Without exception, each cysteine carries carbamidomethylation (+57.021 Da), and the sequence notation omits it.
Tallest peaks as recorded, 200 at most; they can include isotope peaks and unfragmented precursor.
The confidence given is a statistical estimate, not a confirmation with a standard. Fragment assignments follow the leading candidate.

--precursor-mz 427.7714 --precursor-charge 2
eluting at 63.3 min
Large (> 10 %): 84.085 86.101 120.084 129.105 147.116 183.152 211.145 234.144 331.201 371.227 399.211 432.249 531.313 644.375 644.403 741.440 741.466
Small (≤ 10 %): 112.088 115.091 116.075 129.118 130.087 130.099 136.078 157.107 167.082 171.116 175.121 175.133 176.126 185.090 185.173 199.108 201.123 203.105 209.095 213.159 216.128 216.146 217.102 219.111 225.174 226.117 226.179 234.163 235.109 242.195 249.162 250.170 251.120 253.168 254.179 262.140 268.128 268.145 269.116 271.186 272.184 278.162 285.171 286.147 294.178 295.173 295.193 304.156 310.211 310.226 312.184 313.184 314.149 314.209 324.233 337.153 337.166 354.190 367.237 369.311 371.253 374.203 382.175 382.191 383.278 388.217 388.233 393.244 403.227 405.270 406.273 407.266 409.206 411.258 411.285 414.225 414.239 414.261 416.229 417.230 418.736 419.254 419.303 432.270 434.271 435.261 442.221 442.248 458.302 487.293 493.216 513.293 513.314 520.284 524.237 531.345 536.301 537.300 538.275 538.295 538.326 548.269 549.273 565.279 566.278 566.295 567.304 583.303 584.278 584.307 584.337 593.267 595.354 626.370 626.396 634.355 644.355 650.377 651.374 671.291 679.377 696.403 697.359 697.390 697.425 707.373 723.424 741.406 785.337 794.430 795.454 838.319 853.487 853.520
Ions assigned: y2 234.144, y3 331.201, y4 432.249, y5 531.313, y6 644.403, y7 741.440, y7++ 371.227, b2 211.145, b3 324.233, y1-NH3 130.087, y3-H2O 313.184, y4-H2O 414.239, y5-H2O 513.293, y6-H2O 626.396, a2 183.152, prec-NH3++ 419.254, internal TP 199.108, internal VT 201.123, internal LV 213.159, internal PLV 310.211, internal LVT 314.209, internal PLVT 411.258
ID: LPLVTPSK
Est. probability: 0.99
Mods: none
Chemical formula: C40H71N9O11
Mass error: +1.1 ppm
Matched intensity: 44%
Bonds covered: 6 of 7
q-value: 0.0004
From protein: 4-hydroxy-tetrahydrodipicolinate synthase (dapA, A0AAE7ANC8)
Protein positions: 276-283
Species: Helicobacter pylori
Order not fixed by the main ion series: S7-K8

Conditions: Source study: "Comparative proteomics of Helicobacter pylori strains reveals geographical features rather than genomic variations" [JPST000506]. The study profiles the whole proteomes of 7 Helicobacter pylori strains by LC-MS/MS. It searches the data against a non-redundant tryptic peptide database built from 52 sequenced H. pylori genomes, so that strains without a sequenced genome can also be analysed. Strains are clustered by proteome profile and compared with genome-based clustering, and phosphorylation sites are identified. The sample: organism: Helicobacter pylori. The protease used was trypsin.